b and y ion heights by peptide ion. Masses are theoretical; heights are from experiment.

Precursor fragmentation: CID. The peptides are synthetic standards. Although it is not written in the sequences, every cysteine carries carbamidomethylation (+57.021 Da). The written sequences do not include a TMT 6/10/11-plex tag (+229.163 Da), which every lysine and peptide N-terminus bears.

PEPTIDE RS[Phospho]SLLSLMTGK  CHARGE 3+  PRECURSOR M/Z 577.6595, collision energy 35
<pre>
193.639/1 b1^2
267.676/1 y3^2
277.138/2 b2^2
320.654/2 b3^2
333.196/2 y4^2
376.276/28 y1
377.197/24 b4^2
386.271/1 b1
389.738/2 y5^2
433.297/94 y2
477.255/12 b6^2
489.796/5 y7^2
533.797/31 b7^2
534.345/100 y3
546.338/4 y8^2
553.270/9 b2
599.317/52 b8^2
649.841/11 b9^2
665.385/46 y4
678.351/10 b10^2
753.386/4 b4
778.469/15 y5
865.501/17 y6
866.470/13 b5
978.586/3 y7
1066.586/2 b7
</pre>

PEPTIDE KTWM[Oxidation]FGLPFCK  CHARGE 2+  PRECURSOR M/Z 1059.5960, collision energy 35
<pre>
376.276/6 y1
536.306/10 y2
587.428/15 b1
683.375/2 y3
688.476/9 b2
780.428/100 y4
871.962/4 b10^2
874.555/11 b3
893.512/8 y5
950.533/20 y6
1021.591/4 b4
1097.602/12 y7
1168.659/6 b5
1225.680/5 b6
1244.637/5 y8
1338.764/54 b7
1430.716/8 y9
1531.764/11 y10
1582.886/6 b9
1742.916/7 b10
</pre>

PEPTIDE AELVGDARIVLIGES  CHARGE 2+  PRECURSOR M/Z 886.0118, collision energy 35
<pre>
301.207/4 b1
430.250/15 b2
479.290/1 y9^2
521.298/4 b8^2
543.334/13 b3
577.840/3 b9^2
614.848/4 y12^2
617.350/1 y6
627.374/10 b10^2
642.402/15 b4
671.390/3 y13^2
683.916/27 b11^2
699.424/8 b5
730.435/13 y7
735.912/3 y14^2
740.458/28 b12^2
768.969/15 b13^2
814.451/100 b6
833.490/68 b14^2
957.573/100 y9
1041.589/3 b8
1072.600/3 y10
1129.621/11 y11
1154.673/1 b9
1228.690/7 y12
1253.741/4 b10
1341.774/10 y13
1366.826/3 b11
1470.816/4 y14
</pre>

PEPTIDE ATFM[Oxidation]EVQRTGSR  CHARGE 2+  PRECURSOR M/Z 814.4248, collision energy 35
<pre>
301.207/2 b1
319.172/3 y3
402.255/6 b2
420.220/6 y4
549.323/3 b3
576.321/2 y5
604.818/1 b8^2
664.325/2 y11^2
683.853/2 b10^2
696.359/3 b4
704.380/100 y6
727.369/10 b11^2
803.448/8 y7
825.401/5 b5
924.470/2 b6
932.491/3 y8
1052.528/1 b7
1208.630/2 b8
1226.595/2 y10
1453.731/5 b11
</pre>